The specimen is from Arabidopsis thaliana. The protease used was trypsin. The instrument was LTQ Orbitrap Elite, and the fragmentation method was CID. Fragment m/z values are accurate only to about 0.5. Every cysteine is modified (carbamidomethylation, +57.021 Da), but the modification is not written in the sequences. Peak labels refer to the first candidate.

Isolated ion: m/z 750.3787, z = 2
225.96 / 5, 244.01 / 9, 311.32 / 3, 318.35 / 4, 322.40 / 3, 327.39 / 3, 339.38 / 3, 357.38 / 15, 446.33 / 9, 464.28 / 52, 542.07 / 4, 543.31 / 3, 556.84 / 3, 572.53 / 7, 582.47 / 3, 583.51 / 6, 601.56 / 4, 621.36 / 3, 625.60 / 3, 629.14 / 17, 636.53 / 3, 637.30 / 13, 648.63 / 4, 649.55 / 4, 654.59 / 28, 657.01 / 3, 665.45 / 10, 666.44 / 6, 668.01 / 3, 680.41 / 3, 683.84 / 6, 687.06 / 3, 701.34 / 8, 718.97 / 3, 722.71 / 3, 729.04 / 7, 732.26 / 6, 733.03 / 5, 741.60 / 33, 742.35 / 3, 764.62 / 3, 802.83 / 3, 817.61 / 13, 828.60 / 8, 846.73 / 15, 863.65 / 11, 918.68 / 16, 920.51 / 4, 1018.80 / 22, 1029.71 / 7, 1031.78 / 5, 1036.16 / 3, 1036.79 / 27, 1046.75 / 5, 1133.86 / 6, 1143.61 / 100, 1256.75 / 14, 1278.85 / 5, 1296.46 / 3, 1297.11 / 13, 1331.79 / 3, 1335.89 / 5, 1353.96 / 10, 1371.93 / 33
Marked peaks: 464.28: y4, 654.59: y5, 817.61: y6, 918.68: y7, 1046.75: y8, 1143.61: y9, 572.53: y9(2+), 1256.75: y10, 629.14: y10(2+), 1371.93: y11, 357.38: b3, 582.47: b5, 846.73: b7, 1036.79: b8, 1133.86: b9, 1297.11: b10, 1353.96: b11, 446.33: y4-H2O, 636.53: y5-H2O, 1029.71: y8-NH3, 339.38: b3-H2O, 665.45: b6-H2O, 828.60: b7-H2O, 1018.80: b8-H2O, 1278.85: b10-H2O, 1335.89: b11-H2O, 741.60: parent-H2O(2+)
Likeliest peptide: KDLPQTYW(+3.99)PYGK (90%)
Precursor mass error: -1.9 ppm
Intensity explained: 74%
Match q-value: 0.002
Neutral mass: 1498.743 Da
Residues whose order the peaks leave open: none